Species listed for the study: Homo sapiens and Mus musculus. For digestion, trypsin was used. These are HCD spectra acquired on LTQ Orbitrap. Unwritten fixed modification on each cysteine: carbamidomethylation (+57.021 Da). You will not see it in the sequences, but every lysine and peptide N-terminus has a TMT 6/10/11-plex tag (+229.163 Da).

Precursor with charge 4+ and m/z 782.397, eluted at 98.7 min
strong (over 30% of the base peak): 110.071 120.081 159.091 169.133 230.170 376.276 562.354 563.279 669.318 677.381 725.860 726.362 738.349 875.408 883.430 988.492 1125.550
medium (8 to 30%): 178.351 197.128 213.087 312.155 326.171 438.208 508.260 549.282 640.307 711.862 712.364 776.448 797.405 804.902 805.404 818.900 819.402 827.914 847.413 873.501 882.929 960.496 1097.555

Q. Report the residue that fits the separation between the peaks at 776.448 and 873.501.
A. Observed 97.053, residue mass 97.053, matched to proline (P).

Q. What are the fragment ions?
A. 376.276 = y1+; 562.354 = y2+; 677.381 = y3+; 776.448 = y4+; 873.501 = y5+; 508.260 = b2+; 738.349 = b4+; 875.408 = b5+; 438.208 = b5++; 988.492 = b6+; 1125.550 = b7+; 563.279 = b7++; 669.318 = b9++; 725.860 = b10++; 818.900 = b11++; 882.929 = b12++; 847.413 = a5+; 960.496 = a6+; 1097.555 = a7+; 169.133 = int. PV-CO; 197.128 = int. PV; 213.087 = int. PD; 312.155 = int. PVD; 326.171 = int. PDL; 640.307 = int. PDLWQ; 110.071 = imm H; 120.081 = imm F; 159.091 = imm W; 230.170 = cleaved tag; 726.362 = b10++ iso1; 819.402 = b11++ iso1; 883.430 = b12++ iso1

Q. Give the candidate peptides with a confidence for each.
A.
- YDTEHLHPDLWQIFDNPVDWK, 0.99

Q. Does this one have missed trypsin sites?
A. No.

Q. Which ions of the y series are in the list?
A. y1, y2, y3, y4 and y5.

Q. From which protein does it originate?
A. Multifunctional procollagen lysine hydroxylase and glycosyltransferase LH3 (PLOD3, O60568, Homo sapiens), residues 521 to 541.

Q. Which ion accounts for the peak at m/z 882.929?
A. Ion b12++ is the peak at m/z 882.929: the first 12 residues (YDTEHLHPDLWQ), charge 2+.